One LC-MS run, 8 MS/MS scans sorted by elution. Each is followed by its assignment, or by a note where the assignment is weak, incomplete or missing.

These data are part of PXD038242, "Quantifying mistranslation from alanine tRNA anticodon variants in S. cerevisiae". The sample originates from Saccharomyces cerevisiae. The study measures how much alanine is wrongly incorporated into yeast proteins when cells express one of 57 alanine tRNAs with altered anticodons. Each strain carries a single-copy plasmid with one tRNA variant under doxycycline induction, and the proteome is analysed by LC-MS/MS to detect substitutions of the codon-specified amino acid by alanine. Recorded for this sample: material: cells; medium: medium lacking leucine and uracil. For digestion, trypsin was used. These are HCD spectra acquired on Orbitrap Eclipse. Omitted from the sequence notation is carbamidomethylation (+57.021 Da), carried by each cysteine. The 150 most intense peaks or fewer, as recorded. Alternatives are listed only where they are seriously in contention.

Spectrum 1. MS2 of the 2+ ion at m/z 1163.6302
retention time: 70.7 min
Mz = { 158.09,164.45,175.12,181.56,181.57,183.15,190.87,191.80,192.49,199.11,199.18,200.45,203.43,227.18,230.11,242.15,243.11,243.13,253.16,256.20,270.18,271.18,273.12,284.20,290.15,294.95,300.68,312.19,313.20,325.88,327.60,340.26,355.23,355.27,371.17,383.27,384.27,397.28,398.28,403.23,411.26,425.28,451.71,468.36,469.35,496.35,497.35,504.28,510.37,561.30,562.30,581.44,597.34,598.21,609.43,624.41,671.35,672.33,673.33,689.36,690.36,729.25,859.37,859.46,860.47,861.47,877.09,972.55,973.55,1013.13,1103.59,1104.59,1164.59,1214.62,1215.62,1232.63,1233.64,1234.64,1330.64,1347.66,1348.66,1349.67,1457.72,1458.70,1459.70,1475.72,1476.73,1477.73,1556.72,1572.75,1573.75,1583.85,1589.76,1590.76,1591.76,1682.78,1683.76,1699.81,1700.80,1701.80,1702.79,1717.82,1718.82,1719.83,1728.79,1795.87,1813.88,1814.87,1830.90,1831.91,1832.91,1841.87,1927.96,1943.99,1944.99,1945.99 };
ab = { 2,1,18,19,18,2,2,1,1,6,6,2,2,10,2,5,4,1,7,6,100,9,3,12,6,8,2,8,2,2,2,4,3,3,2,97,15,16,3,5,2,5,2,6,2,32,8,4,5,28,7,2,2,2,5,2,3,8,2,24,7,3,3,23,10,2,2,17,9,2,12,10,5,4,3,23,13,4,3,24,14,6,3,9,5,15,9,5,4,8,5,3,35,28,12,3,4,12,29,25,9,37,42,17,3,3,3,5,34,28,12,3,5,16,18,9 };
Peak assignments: y1 at 175.12, y2 at 290.15, y3 at 403.23, y4 at 504.28, y5 at 561.30, y6 at 689.36, y7 at 859.46, y8 at 972.55, y9 at 1103.59, y10 at 1232.63, y11 at 1347.66, y12 at 1475.72, y13 at 1589.76, y14 at 1717.82, y15 at 1830.90, y16 at 1943.99, b2 at 270.18, b3 at 383.27, b4 at 496.35, b5 at 609.43, y1-NH3 at 158.09, y2-NH3 at 273.12, y6-H2O at 671.35, y6-NH3 at 672.33, y10-H2O at 1214.62, y11-NH3 at 1330.64, y12-H2O at 1457.72, y12-NH3 at 1458.70, y13-NH3 at 1572.75, y14-H2O at 1699.81, y14-NH3 at 1700.80, y15-NH3 at 1813.88, b2-NH3 at 253.16, a3 at 355.27, a4 at 468.36, a5 at 581.44, int LL-CO at 199.18, int LL at 227.18, int IQ at 242.15, int QN at 243.11, int K[Acetyl]L-CO at 256.20, int K[Acetyl]L at 284.20, int LLI at 340.26, int LIQ at 355.23, int QNQ at 371.17, int K[Acetyl]LL at 397.28, int K[Acetyl]LLI at 510.37, b2 iso1 at 271.18, b3 iso1 at 384.27, int K[Acetyl]LL iso1 at 398.28, a4 iso1 at 469.35, b4 iso1 at 497.35, y5 iso1 at 562.30, y6-NH3 iso1 at 673.33, y6 iso1 at 690.36, y7 iso1 at 860.47, y7 iso2 at 861.47, y8 iso1 at 973.55, y9 iso1 at 1104.59, y10-H2O iso1 at 1215.62, y10 iso1 at 1233.64, y10 iso2 at 1234.64, y11 iso1 at 1348.66, y11 iso2 at 1349.67, y12-NH3 iso1 at 1459.70, y12 iso1 at 1476.73, y12 iso2 at 1477.73, y13-NH3 iso1 at 1573.75, y13 iso1 at 1590.76, y13 iso2 at 1591.76, y14-NH3 iso1 at 1701.80, y14-NH3 iso2 at 1702.79, y14 iso1 at 1718.82, y14 iso2 at 1719.83, y15-NH3 iso1 at 1814.87, y15 iso1 at 1831.91, y15 iso2 at 1832.91, y16 iso1 at 1944.99, y16 iso2 at 1945.99
Ranked matches:
  VK[Acetyl]LLIQNQDEMLK[Acetyl]QGTLDR - 0.90
PTMs: acetylation on K2 and acetylation on K13 | Elemental formula: C100H172N28O33S | Error: +4.1 ppm | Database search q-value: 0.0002 | From protein: ADP,ATP carrier protein 2 (PET9, P18239) | Protein positions: 47-65 | Species: Saccharomyces cerevisiae

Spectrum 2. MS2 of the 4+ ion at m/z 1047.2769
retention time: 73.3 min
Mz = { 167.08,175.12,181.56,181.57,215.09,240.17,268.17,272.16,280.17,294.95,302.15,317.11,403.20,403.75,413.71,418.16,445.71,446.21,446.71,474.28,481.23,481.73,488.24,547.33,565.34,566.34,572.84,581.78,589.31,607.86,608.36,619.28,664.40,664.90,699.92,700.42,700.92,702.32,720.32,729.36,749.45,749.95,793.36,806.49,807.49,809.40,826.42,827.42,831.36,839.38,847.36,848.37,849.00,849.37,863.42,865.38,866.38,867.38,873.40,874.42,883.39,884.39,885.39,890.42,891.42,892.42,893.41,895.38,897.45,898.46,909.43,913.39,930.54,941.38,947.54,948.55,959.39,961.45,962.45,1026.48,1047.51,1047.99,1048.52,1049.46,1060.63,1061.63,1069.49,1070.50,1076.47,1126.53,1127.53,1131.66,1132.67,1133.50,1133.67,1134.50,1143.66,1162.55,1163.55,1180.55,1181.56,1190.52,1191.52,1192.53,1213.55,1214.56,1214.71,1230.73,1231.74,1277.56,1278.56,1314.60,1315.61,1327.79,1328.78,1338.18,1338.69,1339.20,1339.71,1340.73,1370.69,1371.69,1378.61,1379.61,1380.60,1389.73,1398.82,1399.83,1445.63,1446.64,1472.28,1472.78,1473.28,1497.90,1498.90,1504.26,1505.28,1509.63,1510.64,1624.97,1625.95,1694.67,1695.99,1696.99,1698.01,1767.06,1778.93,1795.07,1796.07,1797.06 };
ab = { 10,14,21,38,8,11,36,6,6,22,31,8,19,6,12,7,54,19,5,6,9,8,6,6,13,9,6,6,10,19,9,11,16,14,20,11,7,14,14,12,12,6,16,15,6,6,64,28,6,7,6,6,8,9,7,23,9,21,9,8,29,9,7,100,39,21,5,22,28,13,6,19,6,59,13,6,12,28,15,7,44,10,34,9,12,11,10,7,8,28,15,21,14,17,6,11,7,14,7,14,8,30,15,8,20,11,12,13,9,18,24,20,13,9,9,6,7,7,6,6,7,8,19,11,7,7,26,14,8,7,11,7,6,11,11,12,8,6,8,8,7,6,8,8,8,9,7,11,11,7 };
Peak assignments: y1 at 175.12, y5 at 589.31, y7 at 793.36, y8 at 890.42, y8++ at 445.71, y9 at 961.45, y9++ at 481.23, y10 at 1076.47, y11 at 1133.50, y12 at 1190.52, y13 at 1277.56, y14 at 1378.61, y15 at 1509.63, b2 at 302.15, b3 at 403.20, b5 at 619.28, b6 at 720.32, b7 at 883.39, b10 at 1180.55, y7-CH4SO at 729.36, y8-CH4SO at 826.42, y8-CH4SO++ at 413.71, y9-CH4SO at 897.45, y12-CH4SO at 1126.53, y13-CH4SO at 1213.55, y14-CH4SO at 1314.60, b6-H2O at 702.32, b7-H2O at 865.38, b9-H2O at 1049.46, b10-H2O at 1162.55, b10-H2O++ at 581.78, int SGGD at 317.11, int K[Acetyl]TTD at 488.24, int PSLPK[Acetyl] at 565.34, y8++ iso1 at 446.21, y8++ iso2 at 446.71, y9++ iso1 at 481.73, int PSLPK[Acetyl] iso1 at 566.34, y8-CH4SO iso1 at 827.42, b7-H2O iso1 at 866.38, b7 iso1 at 884.39, b7 iso2 at 885.39, y8 iso1 at 891.42, y8 iso2 at 892.42, y9-CH4SO iso1 at 898.46, y9 iso1 at 962.45, y12-CH4SO iso1 at 1127.53, y11 iso1 at 1134.50, b10-H2O iso1 at 1163.55, b10 iso1 at 1181.56, y12 iso1 at 1191.52, y12 iso2 at 1192.53, y13-CH4SO iso1 at 1214.56, y13 iso1 at 1278.56, y14-CH4SO iso1 at 1315.61, y14 iso1 at 1379.61, y14 iso2 at 1380.60, y15 iso1 at 1510.64
Ranked matches:
  MK[Acetyl]TTDTYPSLPK[Acetyl]PLNRPQK[Acetyl]AIAVMTSGGDAPGM[Oxidation]NSNVR - 0.35

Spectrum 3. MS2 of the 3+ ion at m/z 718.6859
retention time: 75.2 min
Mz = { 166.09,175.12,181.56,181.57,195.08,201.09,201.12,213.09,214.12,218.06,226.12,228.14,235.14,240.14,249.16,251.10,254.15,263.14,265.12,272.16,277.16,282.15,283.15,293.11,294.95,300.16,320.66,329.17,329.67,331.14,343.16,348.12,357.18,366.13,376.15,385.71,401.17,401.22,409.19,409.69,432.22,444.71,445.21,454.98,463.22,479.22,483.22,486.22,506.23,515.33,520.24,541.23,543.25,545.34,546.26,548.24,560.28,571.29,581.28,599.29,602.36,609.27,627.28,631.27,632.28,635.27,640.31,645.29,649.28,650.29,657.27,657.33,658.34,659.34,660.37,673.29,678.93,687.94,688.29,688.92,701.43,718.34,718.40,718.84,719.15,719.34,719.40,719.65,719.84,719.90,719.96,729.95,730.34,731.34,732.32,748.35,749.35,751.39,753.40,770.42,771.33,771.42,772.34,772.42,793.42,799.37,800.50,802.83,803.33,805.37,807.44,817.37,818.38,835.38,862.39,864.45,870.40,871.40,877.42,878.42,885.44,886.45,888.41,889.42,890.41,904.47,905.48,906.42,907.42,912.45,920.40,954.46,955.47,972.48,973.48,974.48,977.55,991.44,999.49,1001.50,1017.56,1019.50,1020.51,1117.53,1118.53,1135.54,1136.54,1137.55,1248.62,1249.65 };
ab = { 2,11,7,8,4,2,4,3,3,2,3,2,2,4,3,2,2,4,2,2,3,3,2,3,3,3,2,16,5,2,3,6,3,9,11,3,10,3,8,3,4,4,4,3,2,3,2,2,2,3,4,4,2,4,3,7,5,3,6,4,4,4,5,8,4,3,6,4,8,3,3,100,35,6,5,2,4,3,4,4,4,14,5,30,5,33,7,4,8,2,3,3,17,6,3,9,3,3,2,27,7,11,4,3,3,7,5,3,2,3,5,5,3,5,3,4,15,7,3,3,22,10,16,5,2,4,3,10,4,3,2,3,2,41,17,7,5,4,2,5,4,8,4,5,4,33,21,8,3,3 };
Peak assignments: y1 at 175.12, y3 at 432.22, y4 at 560.28, y5 at 657.33, y5++ at 329.17, y6 at 770.42, y6++ at 385.71, y7 at 885.44, y8 at 972.48, y9 at 1135.54, y10 at 1248.62, y4-NH3 at 543.25, y5-NH3 at 640.31, y5-NH3++ at 320.66, y8-H2O at 954.46, y9-H2O at 1117.53, b8-H2O++ at 444.71, b9-H2O at 1001.50, int TV at 201.12, int PQ at 226.12, int IY-CO at 249.16, int YS at 251.10, int SAI-H2O at 254.15, int SAI at 272.16, int IY at 277.16, int YSD-H2O at 348.12, int YSD at 366.13, int IYSD at 479.22, int PQQE at 483.22, y5++ iso1 at 329.67, b8-H2O++ iso1 at 445.21, y5 iso1 at 658.34, y5 iso2 at 659.34, y6 iso1 at 771.42, y6 iso2 at 772.42, y7 iso1 at 886.45, y8-H2O iso1 at 955.47, y8 iso1 at 973.48, y8 iso2 at 974.48, y9-H2O iso1 at 1118.53, y9 iso1 at 1136.54, y9 iso2 at 1137.55
Ranked matches:
  NDK[Carbamyl]FTVSAIYSDLPQQER - 0.75
  [Carbamyl]-NDKFTVSAIYSDLPQQER - 0.15
These differ only in where the modification sits.
From protein: ATP-dependent RNA helicase eIF4A (TIF1, P10081) | Protein positions: 282-299 | Species: Saccharomyces cerevisiae

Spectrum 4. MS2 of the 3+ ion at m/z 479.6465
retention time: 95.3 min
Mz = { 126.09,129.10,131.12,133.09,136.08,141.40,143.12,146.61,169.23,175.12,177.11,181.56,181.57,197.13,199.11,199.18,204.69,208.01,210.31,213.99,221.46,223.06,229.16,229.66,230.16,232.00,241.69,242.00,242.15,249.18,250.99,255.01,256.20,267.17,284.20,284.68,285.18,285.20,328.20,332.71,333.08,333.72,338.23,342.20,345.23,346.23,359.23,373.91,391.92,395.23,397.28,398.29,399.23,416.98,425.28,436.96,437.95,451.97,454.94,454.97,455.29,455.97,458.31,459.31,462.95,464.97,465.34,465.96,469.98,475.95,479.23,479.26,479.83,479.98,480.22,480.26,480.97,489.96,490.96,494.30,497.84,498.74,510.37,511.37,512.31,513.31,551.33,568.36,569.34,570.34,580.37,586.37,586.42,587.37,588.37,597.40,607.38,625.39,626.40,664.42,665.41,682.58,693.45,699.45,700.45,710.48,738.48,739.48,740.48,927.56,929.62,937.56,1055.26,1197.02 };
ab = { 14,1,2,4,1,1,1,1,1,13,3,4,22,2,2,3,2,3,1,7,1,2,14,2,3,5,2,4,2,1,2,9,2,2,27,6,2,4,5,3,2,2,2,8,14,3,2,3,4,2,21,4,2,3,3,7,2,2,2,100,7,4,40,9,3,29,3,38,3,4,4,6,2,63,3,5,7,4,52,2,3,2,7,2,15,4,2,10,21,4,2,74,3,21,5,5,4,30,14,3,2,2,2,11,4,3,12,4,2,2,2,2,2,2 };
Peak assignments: y1 at 175.12, y2 at 345.23, y3 at 458.31, y4 at 586.37, y5 at 699.45, y7 at 927.56, b2 at 284.20, b3 at 397.28, b4 at 510.37, b5 at 625.39, b6 at 738.48, y2-NH3 at 328.20, y4-NH3 at 569.34, y8-NH3++ at 512.31, y9-H2O++ at 568.36, b2-NH3 at 267.17, b5-H2O at 607.38, a2 at 256.20, a5 at 597.40, a6 at 710.48, int LQ at 242.15, int LID at 342.20, int LIDL at 455.29, immonium K(ac)-NH3 at 126.09, immonium K(ac) at 143.12, b2 iso1 at 285.20, y2 iso1 at 346.23, b3 iso1 at 398.29, y3 iso1 at 459.31, b4 iso1 at 511.37, y4-NH3 iso1 at 570.34, y4 iso1 at 587.37, y4 iso2 at 588.37, b5 iso1 at 626.40, y5 iso1 at 700.45, b6 iso1 at 739.48, b6 iso2 at 740.48
Ranked matches:
  LK[Acetyl]LIDLLQLK[Acetyl]R - 0.90
PTMs: acetylation on K2 and acetylation on K10 | Elemental formula: C67H121N17O17 | Error: +3.5 ppm | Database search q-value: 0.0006 | From protein: tRNA (34-2'-O)-methyltransferase regulator RTT10 (RTT10, Q08924) | Protein positions: 295-305 | Species: Saccharomyces cerevisiae

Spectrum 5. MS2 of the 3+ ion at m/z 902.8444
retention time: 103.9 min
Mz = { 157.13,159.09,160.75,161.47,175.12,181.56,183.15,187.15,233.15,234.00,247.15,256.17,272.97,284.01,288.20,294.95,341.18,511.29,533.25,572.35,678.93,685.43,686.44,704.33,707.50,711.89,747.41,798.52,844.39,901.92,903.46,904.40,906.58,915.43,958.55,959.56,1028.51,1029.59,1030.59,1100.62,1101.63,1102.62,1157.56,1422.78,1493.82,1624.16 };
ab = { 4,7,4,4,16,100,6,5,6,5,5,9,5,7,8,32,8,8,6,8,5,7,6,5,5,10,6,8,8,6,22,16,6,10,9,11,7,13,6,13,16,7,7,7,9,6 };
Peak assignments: y1 at 175.12, y2 at 288.20, y4 at 572.35, y5 at 685.43, y6 at 798.52, y7 at 958.55, y8 at 1029.59, y9 at 1100.62, b8 at 906.58, int ALA at 256.17, y5 iso1 at 686.44, y7 iso1 at 959.56, y8 iso1 at 1030.59, y9 iso1 at 1101.63
Ranked matches:
  RPLLIIAEDVDGEALAACILNK[Acetyl]LR selected as M+1 - 0.90
PTMs: acetylation on K22 | Elemental formula: C119H205N33O36S | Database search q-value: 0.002 | From protein: Heat shock protein 60, mitochondrial (HSP60, P19882) | Protein positions: 266-289 | Species: Saccharomyces cerevisiae

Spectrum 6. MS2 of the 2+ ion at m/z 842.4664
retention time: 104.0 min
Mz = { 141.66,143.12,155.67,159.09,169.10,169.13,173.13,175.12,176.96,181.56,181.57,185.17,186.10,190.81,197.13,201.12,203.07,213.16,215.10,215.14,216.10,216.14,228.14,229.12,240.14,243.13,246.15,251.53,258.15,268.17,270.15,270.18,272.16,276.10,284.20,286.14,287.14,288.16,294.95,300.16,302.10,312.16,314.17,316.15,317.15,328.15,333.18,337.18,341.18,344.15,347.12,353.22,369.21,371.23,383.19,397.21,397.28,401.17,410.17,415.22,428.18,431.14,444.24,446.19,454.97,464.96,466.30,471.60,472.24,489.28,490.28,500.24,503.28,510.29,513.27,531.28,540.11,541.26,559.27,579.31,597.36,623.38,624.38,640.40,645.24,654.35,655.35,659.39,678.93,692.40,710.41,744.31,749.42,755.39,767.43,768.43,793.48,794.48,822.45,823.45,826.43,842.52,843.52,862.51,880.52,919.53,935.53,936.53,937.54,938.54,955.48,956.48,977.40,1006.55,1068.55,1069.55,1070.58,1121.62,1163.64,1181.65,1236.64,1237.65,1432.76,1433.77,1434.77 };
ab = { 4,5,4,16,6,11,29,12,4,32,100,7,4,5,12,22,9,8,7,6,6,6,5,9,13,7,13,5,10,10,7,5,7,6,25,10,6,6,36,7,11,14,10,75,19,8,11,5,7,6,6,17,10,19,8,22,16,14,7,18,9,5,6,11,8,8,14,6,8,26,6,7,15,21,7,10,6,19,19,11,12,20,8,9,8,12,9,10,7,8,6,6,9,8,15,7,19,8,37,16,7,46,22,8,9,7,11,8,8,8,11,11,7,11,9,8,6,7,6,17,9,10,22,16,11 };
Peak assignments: y2 at 246.15, y3 at 333.18, y4 at 503.28, b2 at 203.07, b3 at 316.15, b4 at 415.22, b5 at 472.24, b6 at 559.27, b8 at 755.39, b9 at 826.43, b10 at 955.48, b11 at 1068.55, b12 at 1181.65, y2-H2O at 228.14, y2-NH3 at 229.12, b4-H2O at 397.21, b6-H2O at 541.26, b12-H2O at 1163.64, b15-H2O++ at 767.43, a3 at 288.16, a5 at 444.24, a6 at 531.28, int PVA at 268.17, int IVG at 270.18, int VAE at 300.16, int AEL at 314.17, int VGSP at 341.18, int LK[Acetyl]S-H2O at 353.22, int LK[Acetyl]S at 371.23, int LLK[Acetyl] at 397.28, int PVAEL at 510.29, int PVAELL at 623.38, immonium K(ac) at 143.12, b3 iso1 at 317.15, int PVAELL iso1 at 624.38, b10 iso1 at 956.48, b11 iso1 at 1069.55
Ranked matches:
  SDIVGSPVAELLK[Acetyl]SLN - 0.99
PTMs: acetylation on K13 | Elemental formula: C74H126N18O26 | Error: +5.4 ppm | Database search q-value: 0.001 | From protein: C-1-tetrahydrofolate synthase, cytoplasmic (ADE3, P07245) | Protein positions: 171-186 | Species: Saccharomyces cerevisiae | Termini: one end was not made by the enzyme

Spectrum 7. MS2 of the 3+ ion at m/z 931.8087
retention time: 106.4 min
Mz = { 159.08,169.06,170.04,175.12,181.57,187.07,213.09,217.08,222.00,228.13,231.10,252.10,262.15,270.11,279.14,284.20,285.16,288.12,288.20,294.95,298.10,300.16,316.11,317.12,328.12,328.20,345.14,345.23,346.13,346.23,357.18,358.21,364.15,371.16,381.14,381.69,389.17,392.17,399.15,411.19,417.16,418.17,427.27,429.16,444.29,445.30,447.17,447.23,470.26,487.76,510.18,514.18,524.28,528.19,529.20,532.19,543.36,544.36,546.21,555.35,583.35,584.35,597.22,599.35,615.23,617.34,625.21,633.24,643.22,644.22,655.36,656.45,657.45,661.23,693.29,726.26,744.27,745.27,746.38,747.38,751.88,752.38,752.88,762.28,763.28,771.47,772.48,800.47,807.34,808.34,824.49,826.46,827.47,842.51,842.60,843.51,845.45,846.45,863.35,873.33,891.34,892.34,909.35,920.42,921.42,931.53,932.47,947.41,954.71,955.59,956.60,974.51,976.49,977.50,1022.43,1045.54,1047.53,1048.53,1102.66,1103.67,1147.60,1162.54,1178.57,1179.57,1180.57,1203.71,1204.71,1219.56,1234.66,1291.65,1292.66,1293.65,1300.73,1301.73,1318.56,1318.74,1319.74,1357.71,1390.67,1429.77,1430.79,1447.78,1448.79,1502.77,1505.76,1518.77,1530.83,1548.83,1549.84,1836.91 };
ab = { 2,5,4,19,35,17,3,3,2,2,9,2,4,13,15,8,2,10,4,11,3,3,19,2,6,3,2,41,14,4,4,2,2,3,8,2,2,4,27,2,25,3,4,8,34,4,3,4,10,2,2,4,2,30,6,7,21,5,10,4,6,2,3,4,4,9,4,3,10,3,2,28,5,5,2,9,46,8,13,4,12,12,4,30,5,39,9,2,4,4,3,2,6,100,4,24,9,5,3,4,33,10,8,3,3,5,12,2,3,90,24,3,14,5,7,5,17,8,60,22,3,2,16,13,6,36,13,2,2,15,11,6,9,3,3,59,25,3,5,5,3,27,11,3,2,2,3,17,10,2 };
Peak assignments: y1 at 175.12, y2 at 262.15, y4 at 447.23, y5 at 617.34, y6 at 746.38, y7 at 845.45, y8 at 976.49, y9 at 1047.53, y10 at 1178.57, y11 at 1291.65, y13 at 1518.77, b2 at 284.20, b4 at 470.26, b5 at 583.35, b7 at 827.47, b8 at 974.51, b8++ at 487.76, b9 at 1045.54, b13 at 1502.77, b13++ at 751.88, a5 at 555.35, b5 iso1 at 584.35, y6 iso1 at 747.38, b13++ iso1 at 752.38, b13++ iso2 at 752.88, y7 iso1 at 846.45, y8 iso1 at 977.50, y9 iso1 at 1048.53, y10 iso1 at 1179.57, y10 iso2 at 1180.57, y11 iso1 at 1292.66, y11 iso2 at 1293.65
Ranked matches:
  IK[Acetyl]GELPFM[Oxidation]ATENIIMAMVEK[Acetyl]NASR - 0.25
  [Acetyl]-IKGELPFM[Oxidation]ATENIIMAMVEK[Acetyl]NASR - 0.10
These differ only in where the modification sits.

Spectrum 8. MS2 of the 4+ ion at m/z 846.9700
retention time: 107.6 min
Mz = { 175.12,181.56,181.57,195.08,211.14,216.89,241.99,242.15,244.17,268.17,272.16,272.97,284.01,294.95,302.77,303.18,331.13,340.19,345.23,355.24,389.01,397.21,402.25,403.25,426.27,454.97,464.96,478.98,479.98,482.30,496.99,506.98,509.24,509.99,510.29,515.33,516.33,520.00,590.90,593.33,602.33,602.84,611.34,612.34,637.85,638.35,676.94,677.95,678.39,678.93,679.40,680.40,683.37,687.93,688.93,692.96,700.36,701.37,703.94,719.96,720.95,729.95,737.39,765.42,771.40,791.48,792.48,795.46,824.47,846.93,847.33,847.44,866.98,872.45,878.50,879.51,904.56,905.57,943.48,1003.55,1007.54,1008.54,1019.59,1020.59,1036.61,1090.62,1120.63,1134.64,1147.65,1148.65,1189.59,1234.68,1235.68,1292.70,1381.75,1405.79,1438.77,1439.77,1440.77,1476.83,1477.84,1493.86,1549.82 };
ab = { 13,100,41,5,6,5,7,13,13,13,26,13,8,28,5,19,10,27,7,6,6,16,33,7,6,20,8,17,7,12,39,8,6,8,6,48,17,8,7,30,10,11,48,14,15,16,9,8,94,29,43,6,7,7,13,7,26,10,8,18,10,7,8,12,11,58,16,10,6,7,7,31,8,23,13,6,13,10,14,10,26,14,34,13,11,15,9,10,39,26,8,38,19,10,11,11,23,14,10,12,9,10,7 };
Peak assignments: y1 at 175.12, y2 at 303.18, y3 at 402.25, y4 at 515.33, y5 at 678.39, y6 at 791.48, y7 at 904.56, y8 at 1019.59, y8++ at 510.29, y9 at 1090.62, y10 at 1147.65, y11 at 1234.68, y12 at 1381.75, y13 at 1438.77, b2 at 272.16, b4 at 482.30, b5 at 611.34, b7 at 765.42, b8 at 878.50, b9 at 1007.54, b10 at 1120.63, b12 at 1292.70, b13 at 1405.79, b14 at 1476.83, b5-H2O at 593.33, b11-H2O++ at 602.33, b12-H2O++ at 637.85, b12-NH3++ at 638.35, a2 at 244.17, int PL at 211.14, int AK[Acetyl] at 242.15, int PGL at 268.17, int SGAD at 331.13, int PLE at 340.19, int IAK[Acetyl] at 355.24, int LEPG at 397.21, int AIAK[Acetyl] at 426.27, y3 iso1 at 403.25, y4 iso1 at 516.33, b11-H2O++ iso1 at 602.84, b5 iso1 at 612.34, y5 iso1 at 679.40, y5 iso2 at 680.40, y6 iso1 at 792.48, y7 iso1 at 905.57, b9 iso1 at 1008.54, y8 iso1 at 1020.59, y10 iso1 at 1148.65, y11 iso1 at 1235.68, y13 iso1 at 1439.77, y13 iso2 at 1440.77, b14 iso1 at 1477.84
Ranked matches:
  K[Acetyl]TPLEPGLELTAIAK[Acetyl]ATQGFSGADLLYIVQR - 0.85
PTMs: acetylation on K1 and acetylation on K15 | Elemental formula: C154H250N38O47 | Error: +5.0 ppm | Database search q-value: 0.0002 | From protein: Cell division control protein 48 (CDC48, P25694) | Protein positions: 673-703 | Species: Saccharomyces cerevisiae